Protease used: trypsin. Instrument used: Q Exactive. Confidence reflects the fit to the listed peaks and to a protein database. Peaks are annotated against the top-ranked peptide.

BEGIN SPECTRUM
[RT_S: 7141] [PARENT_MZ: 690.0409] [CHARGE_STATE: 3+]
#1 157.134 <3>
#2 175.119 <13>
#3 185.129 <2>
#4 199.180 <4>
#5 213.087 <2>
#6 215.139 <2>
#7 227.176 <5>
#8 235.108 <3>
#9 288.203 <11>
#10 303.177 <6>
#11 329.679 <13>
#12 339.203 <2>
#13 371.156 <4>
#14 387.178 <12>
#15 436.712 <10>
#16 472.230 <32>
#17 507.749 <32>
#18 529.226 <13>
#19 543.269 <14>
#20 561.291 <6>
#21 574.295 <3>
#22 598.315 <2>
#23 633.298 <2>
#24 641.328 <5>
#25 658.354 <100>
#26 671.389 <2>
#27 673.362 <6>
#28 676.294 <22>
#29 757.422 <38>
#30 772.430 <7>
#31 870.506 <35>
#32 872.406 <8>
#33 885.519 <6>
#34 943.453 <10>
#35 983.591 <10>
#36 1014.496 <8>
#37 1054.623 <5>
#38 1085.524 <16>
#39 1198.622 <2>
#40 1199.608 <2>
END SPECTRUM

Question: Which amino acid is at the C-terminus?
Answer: R, arginine.

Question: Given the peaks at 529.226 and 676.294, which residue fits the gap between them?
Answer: The gap is 147.068, which matches phenylalanine (F), residue mass 147.068.

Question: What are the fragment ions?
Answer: 157.134 is int. AL-CO | 175.119 is y1 | 185.129 is int. AL | 199.180 is int. LI-CO | 213.087 is b2 | 227.176 is int. LI | 288.203 is y2 | 329.679 is y6++ | 339.203 is int. PVAA | 371.156 is int. PGSE | 529.226 is b6 | 641.328 is y6-NH3 | 658.354 is y6 | 676.294 is b7 | 757.422 is y7 | 870.506 is y8 | 943.453 is b10 | 983.591 is y9 | 1014.496 is b11 | 1054.623 is y10 | 1085.524 is b12 | 1198.622 is b13

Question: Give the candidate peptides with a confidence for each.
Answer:
1. DPSSAAFPVAAALIVPGSEIR [0.95]

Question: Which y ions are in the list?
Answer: y1, y2, y6, y7, y8, y9 and y10.

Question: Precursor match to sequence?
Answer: Expected m/z 690.0406; deviation +0.4 ppm.

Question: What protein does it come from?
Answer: 3-phosphoshikimate 1-carboxyvinyltransferase (aroA, A1B474), residues 244 to 264.